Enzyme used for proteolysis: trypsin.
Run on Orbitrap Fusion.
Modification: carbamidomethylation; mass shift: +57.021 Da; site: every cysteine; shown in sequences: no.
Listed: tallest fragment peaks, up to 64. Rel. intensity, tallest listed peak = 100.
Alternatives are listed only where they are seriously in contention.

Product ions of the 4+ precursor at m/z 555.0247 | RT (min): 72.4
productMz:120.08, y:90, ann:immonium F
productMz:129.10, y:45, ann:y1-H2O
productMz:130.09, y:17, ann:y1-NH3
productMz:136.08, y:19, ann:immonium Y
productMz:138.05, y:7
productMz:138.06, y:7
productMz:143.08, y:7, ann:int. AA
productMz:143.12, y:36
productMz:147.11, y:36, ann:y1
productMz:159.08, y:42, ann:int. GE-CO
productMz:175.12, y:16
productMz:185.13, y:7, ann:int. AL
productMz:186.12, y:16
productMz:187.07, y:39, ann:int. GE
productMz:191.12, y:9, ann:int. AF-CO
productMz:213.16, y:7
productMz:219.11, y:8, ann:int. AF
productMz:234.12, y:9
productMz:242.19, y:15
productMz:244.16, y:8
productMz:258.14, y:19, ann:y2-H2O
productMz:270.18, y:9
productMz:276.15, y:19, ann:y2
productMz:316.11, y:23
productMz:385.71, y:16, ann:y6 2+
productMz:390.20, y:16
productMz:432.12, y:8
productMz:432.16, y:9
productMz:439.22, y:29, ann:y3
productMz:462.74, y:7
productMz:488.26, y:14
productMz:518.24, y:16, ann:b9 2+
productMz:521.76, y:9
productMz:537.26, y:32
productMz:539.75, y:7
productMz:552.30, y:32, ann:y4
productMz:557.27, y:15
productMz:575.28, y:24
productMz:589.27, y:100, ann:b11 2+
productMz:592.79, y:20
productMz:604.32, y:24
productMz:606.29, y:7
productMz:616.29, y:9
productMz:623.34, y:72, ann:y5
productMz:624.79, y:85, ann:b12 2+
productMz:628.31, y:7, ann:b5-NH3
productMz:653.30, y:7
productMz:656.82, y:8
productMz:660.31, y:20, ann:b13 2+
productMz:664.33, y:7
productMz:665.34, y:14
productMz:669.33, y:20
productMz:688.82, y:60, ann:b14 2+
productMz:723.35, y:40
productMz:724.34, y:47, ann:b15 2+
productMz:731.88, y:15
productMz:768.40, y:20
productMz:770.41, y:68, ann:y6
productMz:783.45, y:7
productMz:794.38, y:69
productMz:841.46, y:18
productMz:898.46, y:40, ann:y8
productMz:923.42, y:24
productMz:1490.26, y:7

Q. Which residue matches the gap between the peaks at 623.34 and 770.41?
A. That is a gap of 147.07, so it matches phenylalanine (F) (residue mass 147.07).

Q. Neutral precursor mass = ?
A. Neutral mass = 4 × (m/z − 1.00728) = 2216.070 Da.

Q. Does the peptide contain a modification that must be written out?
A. Yes, modified as follows: oxidation on M8.

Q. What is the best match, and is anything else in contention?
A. HKEHLGEM[+15.9949]GAAAAGAFALYEK
Probability: 95%
Competing matches: n/a

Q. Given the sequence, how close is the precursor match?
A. The calculated m/z equals 555.0244; accordingly, the error equals +0.6 ppm.

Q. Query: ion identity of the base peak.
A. For m/z 589.27, the assignment is b11 2+: the first 11 residues (HKEHLGEMGAA), charge 2+.